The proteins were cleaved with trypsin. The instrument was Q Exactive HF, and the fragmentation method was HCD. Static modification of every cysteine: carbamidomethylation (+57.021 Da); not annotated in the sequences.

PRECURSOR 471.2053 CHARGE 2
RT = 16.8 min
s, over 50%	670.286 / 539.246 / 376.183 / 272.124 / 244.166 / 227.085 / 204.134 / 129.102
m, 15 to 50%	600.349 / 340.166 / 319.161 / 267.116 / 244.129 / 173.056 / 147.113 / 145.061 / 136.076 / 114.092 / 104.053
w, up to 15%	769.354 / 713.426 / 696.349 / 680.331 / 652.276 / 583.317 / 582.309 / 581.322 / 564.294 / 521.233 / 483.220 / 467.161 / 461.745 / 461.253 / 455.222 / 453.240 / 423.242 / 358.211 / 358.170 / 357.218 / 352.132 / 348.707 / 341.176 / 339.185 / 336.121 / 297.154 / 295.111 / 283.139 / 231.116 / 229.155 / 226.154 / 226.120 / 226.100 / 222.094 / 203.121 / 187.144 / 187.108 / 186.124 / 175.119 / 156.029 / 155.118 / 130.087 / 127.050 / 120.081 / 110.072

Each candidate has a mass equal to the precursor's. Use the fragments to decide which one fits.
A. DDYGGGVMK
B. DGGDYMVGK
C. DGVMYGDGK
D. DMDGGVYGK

Answer: C
Matching the b and y ions to the spectrum gives 1 for A, 4 for B, 9 for C and 2 for D.

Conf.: almost certain, 99%
Annotation: 147.113 y1, 204.134 y2, 319.161 y3, 376.183 y4, 539.246 y5, 670.286 y6, 769.354 y7, 173.056 b2, 272.124 b3, 129.102 y1-H2O, 130.087 y1-NH3, 186.124 y2-H2O, 187.108 y2-NH3, 358.170 y4-H2O, 521.233 y5-H2O, 652.276 y6-H2O, 145.061 a2, 244.129 a3, 203.121 internal VM-CO, 231.116 internal VM, 267.116 internal MY-CO, 295.111 internal MY, 336.121 internal YGD, 352.132 internal MYG, 467.161 internal MYGD, 104.053 imm. M, 136.076 imm. Y